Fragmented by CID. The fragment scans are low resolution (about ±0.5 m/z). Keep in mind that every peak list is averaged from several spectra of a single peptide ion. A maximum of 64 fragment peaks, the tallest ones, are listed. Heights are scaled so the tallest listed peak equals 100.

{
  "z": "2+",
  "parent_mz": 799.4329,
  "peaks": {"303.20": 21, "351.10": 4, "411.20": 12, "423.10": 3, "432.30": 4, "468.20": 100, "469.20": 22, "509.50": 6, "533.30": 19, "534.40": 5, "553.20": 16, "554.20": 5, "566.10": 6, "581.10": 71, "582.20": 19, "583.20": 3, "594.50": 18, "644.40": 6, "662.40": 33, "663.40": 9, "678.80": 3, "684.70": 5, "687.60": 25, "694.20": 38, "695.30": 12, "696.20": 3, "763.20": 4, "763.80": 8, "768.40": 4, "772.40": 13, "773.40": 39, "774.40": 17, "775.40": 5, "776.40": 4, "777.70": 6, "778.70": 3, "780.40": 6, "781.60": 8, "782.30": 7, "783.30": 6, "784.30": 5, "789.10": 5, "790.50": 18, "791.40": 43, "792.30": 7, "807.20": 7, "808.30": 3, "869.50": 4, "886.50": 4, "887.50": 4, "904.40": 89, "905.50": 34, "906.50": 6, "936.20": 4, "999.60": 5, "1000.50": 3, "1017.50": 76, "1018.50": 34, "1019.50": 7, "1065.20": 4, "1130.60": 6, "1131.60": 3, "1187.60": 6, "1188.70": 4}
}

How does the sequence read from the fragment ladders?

Precursor neutral mass is 1596.851 Da (m/z 799.4329, charge state 2+).

y ladder, starting at 19.018 for water plus a proton, read from the C-terminus:
y2 303.20: +284.18 = possibly F + H, or H + M(+15.99), or K/Q + R (order not shown)
y3 432.30: +129.10 = E
y4 533.30: +101.00 = T
y5 662.40: +129.10 = E
y6 791.40: +129.00 = E
y7 904.40: +113.00 = L/I
y8 1017.50: +113.10 = L/I
y9 1130.60: +113.10 = L/I
y10 1187.60: +57.00 = G
The whole peptide (MH+) lies 410.26 above the last y ion, matching a gap (residues unknown)

Series: b; read from: N-terminus; start: a proton (1.007):
b(n) 411.20: +410.19 = a gap (residues unknown)
b(n) 468.20: +57.00 = G
b(n) 581.10: +112.90 = L/I

Partial sequence: (410.19 Da)GLLLEETE(284.18 Da). Leu and Ile weigh the same, so both are written L.

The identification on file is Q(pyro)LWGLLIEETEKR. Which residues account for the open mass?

- Q(pyro)LW: calculated 410.195, observed 410.19
- KR: calculated 284.196, observed 284.18
The whole peptide comes to 1596.851 Da, against 1596.851 measured.

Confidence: 0.99
Fragment annotation: 303.20 is y2+ | 432.30 is y3+ | 533.30 is y4+ | 662.40 is y5+ | 791.40 is y6+ | 904.40 is y7+ | 1017.50 is y8+ | 1130.60 is y9+ | 1187.60 is y10+ | 594.50 is y10++ | 687.60 is y11++ | 411.20 is b3+ | 468.20 is b4+ | 581.10 is b5+ | 644.40 is y5-H2O+ | 886.50 is y7-H2O+ | 999.60 is y8-H2O+ | 553.20 is a5+ | 469.20 is b4+ iso1 | 534.40 is y4+ iso1 | 582.20 is b5+ iso1 | 663.40 is y5+ iso1 | 792.30 is y6+ iso1 | 905.50 is y7+ iso1 | 1018.50 is y8+ iso1 | 1131.60 is y9+ iso1 | 1188.70 is y10+ iso1